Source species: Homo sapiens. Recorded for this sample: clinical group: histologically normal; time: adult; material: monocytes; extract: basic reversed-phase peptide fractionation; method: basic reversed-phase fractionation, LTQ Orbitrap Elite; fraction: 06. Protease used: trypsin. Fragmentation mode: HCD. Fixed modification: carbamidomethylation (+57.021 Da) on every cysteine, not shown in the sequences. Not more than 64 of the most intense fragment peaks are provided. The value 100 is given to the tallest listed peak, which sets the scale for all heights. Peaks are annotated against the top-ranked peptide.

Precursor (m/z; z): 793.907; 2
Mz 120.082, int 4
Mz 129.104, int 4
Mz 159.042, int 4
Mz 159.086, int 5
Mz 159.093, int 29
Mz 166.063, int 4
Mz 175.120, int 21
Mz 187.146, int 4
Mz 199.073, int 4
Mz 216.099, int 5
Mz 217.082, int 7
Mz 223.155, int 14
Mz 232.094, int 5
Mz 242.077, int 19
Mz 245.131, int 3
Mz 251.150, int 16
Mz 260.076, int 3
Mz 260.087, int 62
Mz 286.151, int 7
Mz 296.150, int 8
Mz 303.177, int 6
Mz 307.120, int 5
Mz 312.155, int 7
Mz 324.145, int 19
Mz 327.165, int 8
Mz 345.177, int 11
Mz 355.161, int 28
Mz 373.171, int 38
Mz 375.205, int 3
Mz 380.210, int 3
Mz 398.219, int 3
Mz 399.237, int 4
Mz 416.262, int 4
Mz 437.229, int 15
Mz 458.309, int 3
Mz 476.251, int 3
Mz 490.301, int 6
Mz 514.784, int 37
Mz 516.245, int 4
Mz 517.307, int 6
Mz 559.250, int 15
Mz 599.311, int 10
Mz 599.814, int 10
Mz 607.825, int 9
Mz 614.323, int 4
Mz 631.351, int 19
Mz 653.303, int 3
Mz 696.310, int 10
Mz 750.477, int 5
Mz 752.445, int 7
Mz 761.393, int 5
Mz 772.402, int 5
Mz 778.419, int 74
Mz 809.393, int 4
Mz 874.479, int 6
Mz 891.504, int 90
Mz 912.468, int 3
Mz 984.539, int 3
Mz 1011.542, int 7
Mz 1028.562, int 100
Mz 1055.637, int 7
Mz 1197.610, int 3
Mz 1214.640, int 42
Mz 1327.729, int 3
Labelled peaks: [(120.082, "imm F"), (159.042, "b1"), (159.093, "imm W"), (175.120, "y1"), (216.099, "internal NT"), (223.155, "internal HL-CO"), (232.094, "a2"), (242.077, "b2-H2O"), (251.150, "internal HL"), (260.087, "b2"), (286.151, "y2-NH3"), (296.150, "internal WH-CO"), (303.177, "y2"), (324.145, "internal WH"), (345.177, "a3"), (355.161, "b3-H2O"), (373.171, "b3"), (375.205, "internal LFN"), (398.219, "internal HLF"), (399.237, "y3-NH3"), (416.262, "y3"), (437.229, "internal LWH"), (476.251, "internal LFNT"), (514.784, "y8^2"), (517.307, "y4"), (559.250, "b4"), (599.311, "y9-NH3^2"), (599.814, "y9-NH3^2 iso1"), (607.825, "y9^2"), (614.323, "y5-NH3"), (631.351, "y5"), (696.310, "b5"), (761.393, "y6-NH3"), (778.419, "y6"), (809.393, "b6"), (874.479, "y7-NH3"), (891.504, "y7"), (1011.542, "y8-NH3"), (1028.562, "y8"), (1197.610, "y9-NH3"), (1214.640, "y9"), (1327.729, "y10")]
Interpretation: (carb)-DTLWHLFNTLQR
Confidence in the match: high
Modified residues: carbamylation on the N-terminus; Molecular formula: C72H107N21O20; Calculated monoisotopic mass: 1585.8001 Da; Intensity explained: 89%; Protein: Mitochondrial antiviral-signaling protein (MAVS, Q7Z434); Organism: Homo sapiens; Observed mass: 1585.799 Da; Residues the ladder does not order: none